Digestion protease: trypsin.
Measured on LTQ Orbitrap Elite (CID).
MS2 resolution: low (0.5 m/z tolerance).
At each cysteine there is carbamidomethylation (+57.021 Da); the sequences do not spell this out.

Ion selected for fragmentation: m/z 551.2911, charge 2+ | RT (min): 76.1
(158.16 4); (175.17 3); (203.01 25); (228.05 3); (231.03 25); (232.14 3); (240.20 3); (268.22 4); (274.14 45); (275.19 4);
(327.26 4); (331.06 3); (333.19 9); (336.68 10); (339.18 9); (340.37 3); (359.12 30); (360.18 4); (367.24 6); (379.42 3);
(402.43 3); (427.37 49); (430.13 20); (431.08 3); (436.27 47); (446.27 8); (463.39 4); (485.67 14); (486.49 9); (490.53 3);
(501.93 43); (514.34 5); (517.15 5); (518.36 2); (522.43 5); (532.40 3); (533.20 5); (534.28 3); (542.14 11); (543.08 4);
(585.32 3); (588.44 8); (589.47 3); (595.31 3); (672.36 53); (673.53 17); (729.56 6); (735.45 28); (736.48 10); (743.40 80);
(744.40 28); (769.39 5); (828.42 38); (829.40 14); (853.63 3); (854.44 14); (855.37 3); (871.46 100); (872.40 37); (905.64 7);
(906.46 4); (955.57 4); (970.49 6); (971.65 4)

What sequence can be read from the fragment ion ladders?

The precursor at m/z 551.2911 with charge 2+ has a neutral mass of 1100.568 Da.

From the C-terminus, the y series, with water plus one proton (19.018) as its origin:
y2 333.19: +314.17 = possibly K/Q + W
y3 446.27: +113.08 = L/I
y5 672.36: +226.09 = possibly E + P, or L/I + L/I
y6 743.40: +71.04 = A
y7 871.46: +128.06 = K/Q
y8 970.49: +99.03 = V
Remaining mass between the last y ion and MH+: 131.08 = M

The b ladder begins at 1.007 (a proton) and is read from the N-terminus:
b2 231.03: +230.02 = possibly D + D, or E + T, or M + V
b3 359.12: +128.09 = K/Q
b4 430.13: +71.01 = A
b(n) 769.39: +339.26 = a stretch of undetermined residues
b(n) 955.57: +186.18 = W
The whole peptide (MH+ - H2O) lies 127.99 above the last b ion, matching K/Q

Putting the steps together: MV(K/Q)A(226.09 Da)LW(K/Q). This is not a full sequence. Mass does not tell L from I, so L stands for either.

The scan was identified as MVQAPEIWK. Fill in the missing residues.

- PE: calculated 226.095, observed 226.09
Its calculated mass is 1100.569 Da, and the precursor gives 1100.568.

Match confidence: 99%
Peak identities: 333.19: y2, 446.27: y3, 672.36: y5, 336.68: y5++, 743.40: y6, 871.46: y7, 436.27: y7++, 970.49: y8, 485.67: y8++, 231.03: b2, 359.12: b3, 430.13: b4, 769.39: b7, 955.57: b8, 854.44: y7-NH3, 427.37: y7-H2O++, 203.01: a2, 542.14: p-H2O++, 360.18: b3 13C, 431.08: b4 13C, 673.53: y5 13C, 744.40: y6 13C, 855.37: y7-NH3 13C, 872.40: y7 13C, 971.65: y8 13C